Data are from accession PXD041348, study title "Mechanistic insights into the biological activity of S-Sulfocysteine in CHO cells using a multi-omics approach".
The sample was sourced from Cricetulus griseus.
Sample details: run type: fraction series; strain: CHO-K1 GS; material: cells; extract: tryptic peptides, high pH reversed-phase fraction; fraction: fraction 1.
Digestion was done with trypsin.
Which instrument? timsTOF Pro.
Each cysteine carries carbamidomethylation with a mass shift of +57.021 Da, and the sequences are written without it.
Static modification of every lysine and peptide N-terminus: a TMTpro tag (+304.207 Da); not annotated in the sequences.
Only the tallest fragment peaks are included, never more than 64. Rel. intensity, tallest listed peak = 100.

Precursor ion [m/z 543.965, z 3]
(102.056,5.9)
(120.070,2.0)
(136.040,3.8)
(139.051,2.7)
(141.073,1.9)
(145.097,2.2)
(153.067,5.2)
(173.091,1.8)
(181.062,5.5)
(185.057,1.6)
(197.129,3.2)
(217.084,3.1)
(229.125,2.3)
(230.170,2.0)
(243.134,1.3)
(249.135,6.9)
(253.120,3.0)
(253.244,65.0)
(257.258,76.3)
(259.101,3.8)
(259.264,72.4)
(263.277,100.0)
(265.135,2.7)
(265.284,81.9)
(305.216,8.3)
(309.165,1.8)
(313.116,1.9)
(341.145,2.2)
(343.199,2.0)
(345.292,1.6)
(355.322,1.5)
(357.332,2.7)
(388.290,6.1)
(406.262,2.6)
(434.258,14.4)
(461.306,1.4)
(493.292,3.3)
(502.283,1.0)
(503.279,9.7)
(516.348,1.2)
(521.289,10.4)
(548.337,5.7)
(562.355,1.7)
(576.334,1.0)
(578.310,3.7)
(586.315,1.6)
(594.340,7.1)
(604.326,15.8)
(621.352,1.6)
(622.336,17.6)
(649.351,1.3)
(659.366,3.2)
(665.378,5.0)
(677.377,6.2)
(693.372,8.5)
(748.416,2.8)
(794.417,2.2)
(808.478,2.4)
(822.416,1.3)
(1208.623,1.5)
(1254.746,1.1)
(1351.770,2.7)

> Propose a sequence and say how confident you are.
ESTAEKDEL
Confidence in the match: 99%

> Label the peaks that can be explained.
y4: 808.48
b1: 434.26
b2: 521.29
b3: 622.34
b4: 693.37
b5: 822.42
y2-H2O: 243.13
b2-H2O: 503.28
b3-H2O: 604.33
a1: 406.26
a2: 493.29
a3: 594.34
a4: 665.38
a5: 794.42
immonium E: 102.06
tag ion: 305.22

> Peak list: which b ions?
b1, b2, b3, b4 and b5.